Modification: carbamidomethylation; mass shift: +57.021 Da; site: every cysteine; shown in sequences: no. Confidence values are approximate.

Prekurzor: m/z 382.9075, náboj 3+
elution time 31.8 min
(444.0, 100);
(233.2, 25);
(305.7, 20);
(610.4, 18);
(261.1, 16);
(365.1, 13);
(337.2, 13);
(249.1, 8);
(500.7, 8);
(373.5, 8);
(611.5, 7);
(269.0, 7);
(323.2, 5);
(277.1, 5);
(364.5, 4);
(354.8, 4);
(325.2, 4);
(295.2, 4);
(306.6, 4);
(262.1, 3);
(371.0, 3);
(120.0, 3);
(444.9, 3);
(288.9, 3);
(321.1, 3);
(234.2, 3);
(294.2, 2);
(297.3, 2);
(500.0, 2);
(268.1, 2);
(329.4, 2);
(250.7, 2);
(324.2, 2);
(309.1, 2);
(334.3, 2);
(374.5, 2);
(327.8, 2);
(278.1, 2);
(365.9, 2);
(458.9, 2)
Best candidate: FLLYPIRPK
How sure: 98%
Mods: none; Formula: C58H91N13O11; Species: Trypanosoma brucei; Precursor neutral mass: 1145.701 Da
Ion assignments:
a2: 233.2
b2: 261.1
y5^2+: 305.7
b6-H2O^2+: 365.1
y7^2+: 444.0
y5: 610.4
y5 isotope: 611.5

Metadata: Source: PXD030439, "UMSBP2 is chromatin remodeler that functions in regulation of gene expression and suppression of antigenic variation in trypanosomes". Sample origin: Trypanosoma brucei. Conditions of this sample: material: cell lysate; treatment: affinity pull-down with TbUMSBP2 bait; extract: high-salt eluate, SDS-PAGE gel band, tryptic digest. The enzyme used for digestion was trypsin. Spectra from LTQ Orbitrap, fragmentation method CID. Expect fragment mass errors of up to 0.5 m/z.